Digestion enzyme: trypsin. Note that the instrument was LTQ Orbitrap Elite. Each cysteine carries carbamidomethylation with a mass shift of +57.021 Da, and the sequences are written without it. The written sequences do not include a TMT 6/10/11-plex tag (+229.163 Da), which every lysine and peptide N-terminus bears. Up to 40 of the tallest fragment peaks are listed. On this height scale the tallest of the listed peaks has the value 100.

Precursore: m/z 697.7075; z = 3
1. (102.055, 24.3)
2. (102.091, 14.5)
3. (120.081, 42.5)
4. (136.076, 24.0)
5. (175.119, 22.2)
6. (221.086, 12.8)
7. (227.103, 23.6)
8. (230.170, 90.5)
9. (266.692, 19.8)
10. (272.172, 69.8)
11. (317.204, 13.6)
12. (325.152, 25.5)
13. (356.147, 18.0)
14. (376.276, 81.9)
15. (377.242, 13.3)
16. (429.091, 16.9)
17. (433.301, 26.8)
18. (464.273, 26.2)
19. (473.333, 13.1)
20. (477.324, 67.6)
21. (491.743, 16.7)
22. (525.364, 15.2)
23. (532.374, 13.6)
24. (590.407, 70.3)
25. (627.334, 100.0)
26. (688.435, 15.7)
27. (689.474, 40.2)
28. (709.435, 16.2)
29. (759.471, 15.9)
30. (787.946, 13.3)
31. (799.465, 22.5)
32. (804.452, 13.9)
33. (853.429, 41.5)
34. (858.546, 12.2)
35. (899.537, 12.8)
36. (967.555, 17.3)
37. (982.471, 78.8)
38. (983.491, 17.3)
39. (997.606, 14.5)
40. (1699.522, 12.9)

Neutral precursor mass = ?
Using (m/z − 1.00728) × 3, the mass is 2090.101 Da.

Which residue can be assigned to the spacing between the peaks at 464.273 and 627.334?
With a residue mass of 163.063, tyrosine (Y) matches the gap of 163.061.

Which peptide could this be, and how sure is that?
{"SFYPEEVSSM(+15.99)VLTK": 0.99}

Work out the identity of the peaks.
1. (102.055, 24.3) [immonium E]
2. (102.091, 14.5) [?]
3. (120.081, 42.5) [immonium F]
4. (136.076, 24.0) [immonium Y]
5. (175.119, 22.2) [?]
6. (221.086, 12.8) [?]
7. (227.103, 23.6) [internal PE]
8. (230.170, 90.5) [intact tag]
9. (266.692, 19.8) [?]
10. (272.172, 69.8) [?]
11. (317.204, 13.6) [b1]
12. (325.152, 25.5) [?]
13. (356.147, 18.0) [internal PEE]
14. (376.276, 81.9) [y1]
15. (377.242, 13.3) [?]
16. (429.091, 16.9) [?]
17. (433.301, 26.8) [?]
18. (464.273, 26.2) [b2]
19. (473.333, 13.1) [?]
20. (477.324, 67.6) [y2]
21. (491.743, 16.7) [?]
22. (525.364, 15.2) [?]
23. (532.374, 13.6) [?]
24. (590.407, 70.3) [y3]
25. (627.334, 100.0) [b3]
26. (688.435, 15.7) [?]
27. (689.474, 40.2) [y4]
28. (709.435, 16.2) [?]
29. (759.471, 15.9) [?]
30. (787.946, 13.3) [?]
31. (799.465, 22.5) [?]
32. (804.452, 13.9) [?]
33. (853.429, 41.5) [b5]
34. (858.546, 12.2) [?]
35. (899.537, 12.8) [?]
36. (967.555, 17.3) [?]
37. (982.471, 78.8) [b6]
38. (983.491, 17.3) [?]
39. (997.606, 14.5) [?]
40. (1699.522, 12.9) [?]

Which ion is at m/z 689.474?
You are looking at y4 at m/z 689.474, which corresponds to the last 4 residues (VLTK), charge 1+.